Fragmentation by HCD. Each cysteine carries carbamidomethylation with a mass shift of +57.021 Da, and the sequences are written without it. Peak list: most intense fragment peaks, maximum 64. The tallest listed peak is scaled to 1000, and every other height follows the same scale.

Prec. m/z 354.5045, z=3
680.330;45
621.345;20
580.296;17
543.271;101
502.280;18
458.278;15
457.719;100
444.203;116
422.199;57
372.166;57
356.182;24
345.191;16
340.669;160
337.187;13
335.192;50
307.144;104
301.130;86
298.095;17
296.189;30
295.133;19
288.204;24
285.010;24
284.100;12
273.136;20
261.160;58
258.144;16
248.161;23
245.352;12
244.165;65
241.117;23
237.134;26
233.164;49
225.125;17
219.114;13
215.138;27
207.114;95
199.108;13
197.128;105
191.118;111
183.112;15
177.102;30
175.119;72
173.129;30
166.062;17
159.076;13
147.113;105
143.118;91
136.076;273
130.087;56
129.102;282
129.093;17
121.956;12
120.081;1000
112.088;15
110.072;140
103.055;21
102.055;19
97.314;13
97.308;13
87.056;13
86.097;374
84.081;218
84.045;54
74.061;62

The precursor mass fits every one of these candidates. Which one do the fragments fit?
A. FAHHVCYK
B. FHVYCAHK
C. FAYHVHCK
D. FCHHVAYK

C, i.e. FAYHVHCK. The b and y ion matches total 5 for A, 3 for B, 10 for C and 3 for D.

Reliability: high
Assignments:
147.113,y1
74.061,y1++
307.144,y2
444.203,y3
543.271,y4
680.330,y5
340.669,y5++
422.199,y6++
457.719,y7++
219.114,b2
129.102,y1-H2O
130.087,y1-NH3
191.118,a2
237.134,internal-HV
273.136,internal-YH-CO
298.095,internal-HC
301.130,internal-YH
372.166,internal-AYH
84.081,K-NH3 immonium
110.072,H immonium
120.081,F immonium
136.076,Y immonium